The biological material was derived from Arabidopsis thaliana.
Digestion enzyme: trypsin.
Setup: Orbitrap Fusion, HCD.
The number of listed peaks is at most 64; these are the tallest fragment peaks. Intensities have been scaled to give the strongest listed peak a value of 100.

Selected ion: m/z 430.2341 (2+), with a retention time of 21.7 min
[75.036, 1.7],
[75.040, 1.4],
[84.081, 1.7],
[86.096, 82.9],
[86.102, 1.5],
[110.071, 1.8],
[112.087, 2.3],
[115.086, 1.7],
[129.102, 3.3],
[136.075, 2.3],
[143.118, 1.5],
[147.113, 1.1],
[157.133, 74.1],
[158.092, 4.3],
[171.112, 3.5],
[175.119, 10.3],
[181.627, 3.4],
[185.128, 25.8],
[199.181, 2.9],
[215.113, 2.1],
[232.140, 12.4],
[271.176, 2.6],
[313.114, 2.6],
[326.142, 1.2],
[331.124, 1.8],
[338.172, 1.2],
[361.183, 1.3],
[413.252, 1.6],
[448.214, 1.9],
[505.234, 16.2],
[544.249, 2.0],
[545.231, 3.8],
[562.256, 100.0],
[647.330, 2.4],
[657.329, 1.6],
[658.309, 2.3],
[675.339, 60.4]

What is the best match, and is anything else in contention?
1. AIIGGSEGR (prob. 0.99)

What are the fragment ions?
86.096: immonium L/I, 112.087: immonium R-NH3, 143.118: IG-CO internal, 157.133: a2, 158.092: y1-NH3, 171.112: IG internal, 175.119: y1, 185.128: b2, 215.113: y2-NH3, 232.140: y2, 331.124: GGSE internal, 338.172: y7(2+), 361.183: y3, 448.214: y4, 505.234: y5, 544.249: y6-H2O, 545.231: y6-NH3, 562.256: y6, 657.329: y7-H2O, 658.309: y7-NH3, 675.339: y7